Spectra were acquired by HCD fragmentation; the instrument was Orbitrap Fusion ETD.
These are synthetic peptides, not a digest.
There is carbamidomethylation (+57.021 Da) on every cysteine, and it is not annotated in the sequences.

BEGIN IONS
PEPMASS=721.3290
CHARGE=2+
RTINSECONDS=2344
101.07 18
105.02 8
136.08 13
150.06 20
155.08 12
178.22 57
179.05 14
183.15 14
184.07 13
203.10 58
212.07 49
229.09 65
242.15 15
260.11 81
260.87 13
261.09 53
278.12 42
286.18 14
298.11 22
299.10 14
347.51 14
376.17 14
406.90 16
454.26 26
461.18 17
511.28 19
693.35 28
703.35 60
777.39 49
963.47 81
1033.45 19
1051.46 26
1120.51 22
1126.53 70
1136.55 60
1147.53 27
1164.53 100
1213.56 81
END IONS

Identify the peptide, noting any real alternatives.
- NNSYWRETLQM (near certain)

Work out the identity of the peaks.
{"y1": 150.06, "y2": 278.12, "y6": 777.39, "y7": 963.47, "y8": 1126.53, "y9": 1213.56, "b2": 229.09, "b8": 1051.46, "b9": 1164.53, "y2-H2O": 260.11, "y2-NH3": 261.09, "b2-NH3": 212.07, "b3-H2O": 298.11, "b3-NH3": 299.10, "b4-H2O": 461.18, "b8-H2O": 1033.45, "b9-NH3": 1147.53, "a9": 1136.55, "LQ internal": 242.15, "Imm-Q": 101.07, "Imm-Y": 136.08}

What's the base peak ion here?
Peak at m/z 1164.53, assigned b9: the first 9 residues (NNSYWRETL), charge 1+.